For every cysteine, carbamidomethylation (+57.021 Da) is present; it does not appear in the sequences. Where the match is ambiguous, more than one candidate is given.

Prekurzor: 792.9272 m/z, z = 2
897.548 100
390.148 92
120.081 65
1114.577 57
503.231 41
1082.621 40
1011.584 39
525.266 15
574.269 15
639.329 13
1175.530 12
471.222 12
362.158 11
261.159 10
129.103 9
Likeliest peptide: [Glu->pyro-Glu]-EMFLANPDQLALLK (40%)
Fragment matches:
897.55: y8
390.15: b3
120.08: imm F
503.23: b4
1082.62: y10
1011.58: y9
525.27: int PDQLA
574.27: b5
362.16: a3
261.16: int FL
129.10: y1-H2O

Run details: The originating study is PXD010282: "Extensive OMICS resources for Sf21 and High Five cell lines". The study covers Spodoptera frugiperda and Trichoplusia ni. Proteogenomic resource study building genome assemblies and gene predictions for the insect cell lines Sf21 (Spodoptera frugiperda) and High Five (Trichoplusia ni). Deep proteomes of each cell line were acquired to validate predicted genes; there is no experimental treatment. Proteins were subjected to digestion with trypsin. Multiply charged fragments may be listed at their singly charged m/z, since the data were charge-deconvoluted.